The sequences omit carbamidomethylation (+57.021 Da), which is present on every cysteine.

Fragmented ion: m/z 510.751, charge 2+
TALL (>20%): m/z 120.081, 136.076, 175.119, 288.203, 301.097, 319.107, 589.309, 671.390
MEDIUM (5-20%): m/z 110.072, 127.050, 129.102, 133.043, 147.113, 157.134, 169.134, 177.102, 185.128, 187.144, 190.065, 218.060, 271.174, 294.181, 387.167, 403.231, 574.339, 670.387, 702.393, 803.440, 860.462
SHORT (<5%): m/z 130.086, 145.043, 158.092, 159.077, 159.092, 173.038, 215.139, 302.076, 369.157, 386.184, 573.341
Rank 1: CGTIWDLR (confident)
Modified residues: only the fixed ones | Chemical formula: C44H69N13O13S | Share of listed intensity explained: 58% | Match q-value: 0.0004 | Observed mass: 1019.487 Da
Ion assignments: 175.119 is y1 +R; 288.203 is y2 +L; 403.231 is y3 +D; 589.309 is y4 +W; 702.393 is y5 +I; 803.440 is y6 +T; 860.462 is y7 +G; 218.060 is b2 +CG; 319.107 is b3 +T; 158.092 is y1-NH3; 271.174 is y2-NH3; 301.097 is b3-H2O; 133.043 is a1; 190.065 is a2; 159.077 is int(GT); 187.144 is int(TI-CO); 215.139 is int(TI); 159.092 is imm W

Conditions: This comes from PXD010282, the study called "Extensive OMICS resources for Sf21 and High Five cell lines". The study covers Spodoptera frugiperda and Trichoplusia ni. Experimental condition: strain: Sf21; material: cells; extract: tryptic peptides, high pH reversed-phase prefractionated; method: MaxQuant Andromeda peak list, HCD FTMS. Proteolytic enzyme: trypsin. These are deconvoluted peaks, so an ion of higher charge, the precursor included, can appear at its 1+ m/z.